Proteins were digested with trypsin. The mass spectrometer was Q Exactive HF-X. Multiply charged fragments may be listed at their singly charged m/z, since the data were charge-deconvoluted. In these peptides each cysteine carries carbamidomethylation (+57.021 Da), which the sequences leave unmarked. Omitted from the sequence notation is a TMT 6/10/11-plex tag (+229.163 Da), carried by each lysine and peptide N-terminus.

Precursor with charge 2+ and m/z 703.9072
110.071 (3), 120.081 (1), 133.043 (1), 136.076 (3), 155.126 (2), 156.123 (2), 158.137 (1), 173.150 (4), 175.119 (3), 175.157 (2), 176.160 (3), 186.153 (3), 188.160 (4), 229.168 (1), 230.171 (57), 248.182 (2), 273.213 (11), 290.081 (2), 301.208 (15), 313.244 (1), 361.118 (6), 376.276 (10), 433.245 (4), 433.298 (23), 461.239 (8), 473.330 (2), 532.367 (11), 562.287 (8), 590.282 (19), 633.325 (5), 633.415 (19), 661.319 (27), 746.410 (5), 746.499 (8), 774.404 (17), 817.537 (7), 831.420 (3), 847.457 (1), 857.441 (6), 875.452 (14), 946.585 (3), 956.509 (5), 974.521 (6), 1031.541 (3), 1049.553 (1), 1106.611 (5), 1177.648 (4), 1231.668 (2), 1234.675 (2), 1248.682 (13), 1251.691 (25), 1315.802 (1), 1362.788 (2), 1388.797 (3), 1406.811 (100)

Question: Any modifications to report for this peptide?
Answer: No modification to report.

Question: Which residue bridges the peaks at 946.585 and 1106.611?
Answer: The two peaks differ by 160.026; this matches cysteine (C) with carbamidomethylation, residue mass 160.031.

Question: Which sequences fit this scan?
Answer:
1. ACEAITVGK | 99%

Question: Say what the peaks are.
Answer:
mz,ion
133.043,imm. C(cam)
230.171,tag ion
273.213,a1
290.081,internal CE
301.208,b1
361.118,internal CEA
376.276,y1
433.245,a2
433.298,y2
461.239,b2
532.367,y3
562.287,a3
590.282,b3
633.325,a4
633.415,y4
661.319,b4
746.410,a5
746.499,y5
774.404,b5
817.537,y6
847.457,a6
857.441,b6-H2O
875.452,b6
946.585,y7
956.509,b7-H2O
974.521,b7
1031.541,b8
1106.611,y8
1406.811,parent

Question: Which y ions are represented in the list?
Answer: y1, y2, y3, y4, y5, y6, y7 and y8.